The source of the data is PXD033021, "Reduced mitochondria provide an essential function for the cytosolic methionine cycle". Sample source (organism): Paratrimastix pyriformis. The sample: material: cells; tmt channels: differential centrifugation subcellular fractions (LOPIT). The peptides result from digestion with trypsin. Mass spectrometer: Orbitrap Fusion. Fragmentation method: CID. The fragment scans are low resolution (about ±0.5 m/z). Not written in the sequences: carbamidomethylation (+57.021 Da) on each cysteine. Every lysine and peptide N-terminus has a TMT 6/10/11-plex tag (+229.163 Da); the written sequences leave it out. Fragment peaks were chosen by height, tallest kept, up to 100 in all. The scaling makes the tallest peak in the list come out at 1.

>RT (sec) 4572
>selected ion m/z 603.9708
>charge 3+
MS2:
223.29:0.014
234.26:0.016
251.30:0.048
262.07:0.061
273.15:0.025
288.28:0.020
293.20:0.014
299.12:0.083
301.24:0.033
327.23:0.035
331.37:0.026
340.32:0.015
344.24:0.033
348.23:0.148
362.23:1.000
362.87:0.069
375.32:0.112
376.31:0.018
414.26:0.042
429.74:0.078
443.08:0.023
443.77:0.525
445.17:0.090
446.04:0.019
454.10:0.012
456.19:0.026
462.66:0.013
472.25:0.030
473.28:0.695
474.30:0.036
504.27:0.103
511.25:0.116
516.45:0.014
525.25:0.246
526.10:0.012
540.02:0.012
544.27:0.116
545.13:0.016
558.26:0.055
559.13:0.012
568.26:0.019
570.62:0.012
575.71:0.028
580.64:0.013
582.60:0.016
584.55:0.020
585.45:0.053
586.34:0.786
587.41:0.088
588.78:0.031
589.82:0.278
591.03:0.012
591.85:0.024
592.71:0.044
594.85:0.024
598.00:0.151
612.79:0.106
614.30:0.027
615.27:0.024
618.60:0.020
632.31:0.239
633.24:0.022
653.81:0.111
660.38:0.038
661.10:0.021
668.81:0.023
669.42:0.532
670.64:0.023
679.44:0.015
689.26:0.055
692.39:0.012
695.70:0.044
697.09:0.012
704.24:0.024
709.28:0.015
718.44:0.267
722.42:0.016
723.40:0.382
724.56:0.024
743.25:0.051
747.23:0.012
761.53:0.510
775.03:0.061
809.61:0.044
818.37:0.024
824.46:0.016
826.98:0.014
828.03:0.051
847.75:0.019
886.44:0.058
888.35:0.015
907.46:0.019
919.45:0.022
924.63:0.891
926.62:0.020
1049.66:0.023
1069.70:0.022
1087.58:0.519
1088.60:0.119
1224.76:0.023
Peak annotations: y3 375.32, y4 504.27, y5 632.31, y6 761.53, y7 924.63, y8 1087.58, y8^2 544.27, y9^2 612.79, y10^2 669.42, b1 344.24, b2 473.28, b3 586.34, b4 723.40, b4^2 362.23, b5 886.44, b5^2 443.77, b6 1049.66, b6^2 525.25, b7^2 589.82, b8^2 653.81, b9^2 718.44, b10^2 775.03, b11^2 818.37, y5-H2O 614.30, a2 445.17, precursor-H2O^3 598.00, y3 13C 376.31, b2 13C 474.30, b3 13C 587.41, y5 13C 633.24, b4 13C 724.56, y8 13C 1088.60
Peptide: NEIHYYEQELSR
ID confidence: 99%
Mods: only the fixed ones
Precursor error: +0.5 ppm
Share of listed intensity explained: 80%
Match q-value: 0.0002
From protein: 26S proteasome regulatory subunit 6A (PAPYR_2839, A0ABQ8USB8)
Residues: 33-44
Protein's organism: Paratrimastix pyriformis
Measured neutral mass: 1808.891 Da
Residues the ladder does not order: none